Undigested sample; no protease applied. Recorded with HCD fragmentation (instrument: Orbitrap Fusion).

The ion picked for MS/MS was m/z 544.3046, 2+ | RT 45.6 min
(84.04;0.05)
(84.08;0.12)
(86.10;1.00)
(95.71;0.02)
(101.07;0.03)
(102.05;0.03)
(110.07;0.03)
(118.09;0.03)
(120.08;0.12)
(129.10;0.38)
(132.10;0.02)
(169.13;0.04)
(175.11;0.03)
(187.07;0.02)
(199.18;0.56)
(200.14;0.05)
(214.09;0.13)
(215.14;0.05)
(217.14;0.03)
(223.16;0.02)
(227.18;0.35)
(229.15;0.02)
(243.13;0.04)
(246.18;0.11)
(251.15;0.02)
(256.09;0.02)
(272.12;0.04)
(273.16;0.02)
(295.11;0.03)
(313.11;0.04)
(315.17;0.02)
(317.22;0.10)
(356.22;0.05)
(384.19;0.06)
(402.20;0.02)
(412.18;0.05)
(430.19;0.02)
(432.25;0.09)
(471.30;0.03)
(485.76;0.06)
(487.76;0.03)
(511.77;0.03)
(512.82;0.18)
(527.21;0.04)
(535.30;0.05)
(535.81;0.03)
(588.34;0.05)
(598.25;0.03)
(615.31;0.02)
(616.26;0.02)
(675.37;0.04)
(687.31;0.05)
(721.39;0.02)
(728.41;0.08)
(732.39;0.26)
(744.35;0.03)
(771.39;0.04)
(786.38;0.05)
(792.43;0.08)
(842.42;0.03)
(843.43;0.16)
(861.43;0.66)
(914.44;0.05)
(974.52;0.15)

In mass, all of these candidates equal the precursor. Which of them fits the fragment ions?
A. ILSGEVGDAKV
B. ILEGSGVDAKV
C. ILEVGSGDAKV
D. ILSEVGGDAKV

Option B.

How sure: 0.99
Peaks accounted for:
86.10,immonium L/I
861.43,y9
199.18,a2
227.18,b2
732.39,y8
843.43,y9-18
974.52,y10
84.08,immonium K-17
246.18,y2
317.22,y3
432.25,y4
485.76,b10(2+)
535.30,p-18(2+)
200.14,AK internal
356.22,b3
215.14,LE-28 internal
84.04,immonium E-18
588.34,y6
243.13,LE internal
272.12,GVD internal
675.37,y7
771.39,b8
842.42,b9
118.09,y1
102.05,immonium E
487.76,y10(2+)
315.17,DAK internal
187.07,EG internal
229.15,y2-17